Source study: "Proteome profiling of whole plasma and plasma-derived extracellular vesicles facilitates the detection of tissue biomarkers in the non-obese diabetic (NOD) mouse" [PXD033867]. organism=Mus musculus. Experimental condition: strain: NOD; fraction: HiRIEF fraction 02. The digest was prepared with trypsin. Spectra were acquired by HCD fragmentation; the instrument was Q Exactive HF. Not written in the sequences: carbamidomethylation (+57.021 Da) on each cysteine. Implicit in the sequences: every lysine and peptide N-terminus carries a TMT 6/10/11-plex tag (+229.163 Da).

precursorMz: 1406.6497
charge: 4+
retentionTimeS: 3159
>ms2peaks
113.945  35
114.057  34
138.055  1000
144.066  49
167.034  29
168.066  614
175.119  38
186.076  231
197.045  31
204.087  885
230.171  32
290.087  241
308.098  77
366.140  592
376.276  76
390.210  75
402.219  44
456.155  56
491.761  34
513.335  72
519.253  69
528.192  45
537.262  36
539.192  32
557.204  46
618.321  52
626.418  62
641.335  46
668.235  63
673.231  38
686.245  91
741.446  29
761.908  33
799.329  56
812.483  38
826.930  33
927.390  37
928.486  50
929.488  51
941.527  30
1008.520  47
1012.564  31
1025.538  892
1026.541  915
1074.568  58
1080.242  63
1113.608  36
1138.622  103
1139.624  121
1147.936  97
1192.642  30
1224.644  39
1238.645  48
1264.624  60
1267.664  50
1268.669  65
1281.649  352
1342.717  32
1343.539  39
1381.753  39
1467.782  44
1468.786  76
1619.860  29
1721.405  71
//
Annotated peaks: 138.055 oxonium HexNAc fragment; 204.087 oxonium HexNAc; 168.066 oxonium HexNAc-2H2O; 366.140 oxonium HexHexNAc; 186.076 oxonium HexNAc-H2O; 1147.936 Y1^3; 376.276 y1; 513.335 y2; 1721.405 Y1^2; 1080.242 Y0^3; 626.418 y3; 144.066 oxonium HexNAc fragment; 641.335 b10^2; 528.192 oxonium Hex2HexNAc; 402.219 b2; 1224.644 b9; 812.483 y5; 1113.608 y8; 491.761 b7^2; 826.930 b13-17^2; 761.908 b12^2; 230.171 whole tag; 1342.717 y10; 1012.564 y7; 941.527 y6; 741.446 y4; 1619.860 Y0^2
Best hit: GDTHTQILEGLQFNLTQTAEADIHK, glycosylated (about 2385 Da of glycan, composition uncertain)
How sure: probable
Neutral mass: 5622.570 Da